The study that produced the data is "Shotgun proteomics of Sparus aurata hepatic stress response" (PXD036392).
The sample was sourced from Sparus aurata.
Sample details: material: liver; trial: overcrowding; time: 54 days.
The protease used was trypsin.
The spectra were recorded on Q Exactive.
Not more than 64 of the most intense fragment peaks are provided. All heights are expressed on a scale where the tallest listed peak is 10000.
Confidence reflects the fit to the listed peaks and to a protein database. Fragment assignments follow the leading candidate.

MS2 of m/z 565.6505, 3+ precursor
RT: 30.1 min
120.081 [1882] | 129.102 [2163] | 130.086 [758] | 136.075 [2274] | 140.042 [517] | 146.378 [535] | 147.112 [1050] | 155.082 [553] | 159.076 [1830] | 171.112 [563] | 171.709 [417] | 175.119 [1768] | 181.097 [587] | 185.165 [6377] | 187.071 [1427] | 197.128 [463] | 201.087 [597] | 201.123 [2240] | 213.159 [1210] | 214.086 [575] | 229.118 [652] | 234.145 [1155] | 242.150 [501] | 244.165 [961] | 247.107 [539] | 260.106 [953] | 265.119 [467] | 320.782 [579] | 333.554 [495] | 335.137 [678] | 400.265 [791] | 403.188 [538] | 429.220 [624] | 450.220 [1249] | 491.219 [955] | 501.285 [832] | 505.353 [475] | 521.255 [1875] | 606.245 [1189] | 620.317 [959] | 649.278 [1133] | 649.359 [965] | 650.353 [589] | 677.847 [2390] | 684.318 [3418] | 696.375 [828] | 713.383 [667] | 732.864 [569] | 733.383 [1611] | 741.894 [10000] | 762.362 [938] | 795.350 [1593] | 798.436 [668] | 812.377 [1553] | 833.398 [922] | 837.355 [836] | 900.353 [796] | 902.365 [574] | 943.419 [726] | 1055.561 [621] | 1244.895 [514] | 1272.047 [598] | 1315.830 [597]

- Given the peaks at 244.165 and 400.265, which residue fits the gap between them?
  A gap of 156.100 fits arginine (R), residue mass 156.101.

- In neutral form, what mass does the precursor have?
  1693.930 Da; that is (m/z − 1.00728) times 3.

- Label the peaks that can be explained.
  * 129.102 = y1-18
* 130.086 = y1-17
* 147.112 = y1
* 185.165 = a2
* 213.159 = b2
* 244.165 = y2
* 400.265 = y3
* 429.220 = int. GQSR
* 649.359 = y11(2+)
* 713.383 = y12(2+)
* 733.383 = y13-17(2+)
* 741.894 = y13(2+)
* 798.436 = y14(2+)

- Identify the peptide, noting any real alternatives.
    VIGQSRPPIMTDRPK (99%)